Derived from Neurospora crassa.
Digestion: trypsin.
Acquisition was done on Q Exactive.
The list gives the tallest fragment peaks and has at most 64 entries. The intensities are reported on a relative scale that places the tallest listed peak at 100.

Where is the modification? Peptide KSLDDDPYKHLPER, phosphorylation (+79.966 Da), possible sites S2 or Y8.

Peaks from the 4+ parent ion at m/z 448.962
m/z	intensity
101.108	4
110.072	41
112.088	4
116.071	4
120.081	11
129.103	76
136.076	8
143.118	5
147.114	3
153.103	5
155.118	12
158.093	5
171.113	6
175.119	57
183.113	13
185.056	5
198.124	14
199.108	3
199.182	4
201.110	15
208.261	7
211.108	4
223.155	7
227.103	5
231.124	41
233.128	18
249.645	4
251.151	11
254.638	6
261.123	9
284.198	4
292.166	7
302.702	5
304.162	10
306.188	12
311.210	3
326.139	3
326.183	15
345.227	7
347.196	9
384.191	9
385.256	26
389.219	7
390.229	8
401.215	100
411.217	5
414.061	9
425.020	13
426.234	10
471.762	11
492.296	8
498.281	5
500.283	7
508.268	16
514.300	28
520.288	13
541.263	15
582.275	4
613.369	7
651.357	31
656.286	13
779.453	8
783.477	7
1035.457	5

Localized to S2: KS[+79.9663]LDDDPYKHLPER. y8+++ at 347.196, y7++ at 471.762 and y8++ at 520.288: consistent with S2, not with Y8.

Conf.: 0.99
Ions assigned:
m/z 401.215: y3+
m/z 175.119: y1+
m/z 110.072: Imm-H
m/z 651.357: y5+
m/z 514.300: y4+
m/z 233.128: internal-PY-CO
m/z 326.183: y5++
m/z 201.110: y3++
m/z 541.263: b5-H3PO4+
m/z 198.124: b2-H3PO4+
m/z 656.286: b6-H3PO4+
m/z 520.288: y8++
m/z 251.151: internal-HL
m/z 471.762: y7++
m/z 426.234: b4-H3PO4+
m/z 304.162: y2+
m/z 384.191: y3-NH3+
m/z 347.196: y8+++
m/z 261.123: internal-PY
m/z 390.229: y6++
m/z 136.076: Imm-Y
m/z 779.453: y6+
m/z 223.155: internal-HL-CO
m/z 389.219: internal-PYK
m/z 292.166: internal-YK
m/z 158.093: y1-NH3+
m/z 227.103: internal-PE
m/z 112.088: Imm-R-NH3
m/z 101.108: a1+
m/z 199.108: internal-PE-CO
m/z 311.210: b3-H3PO4+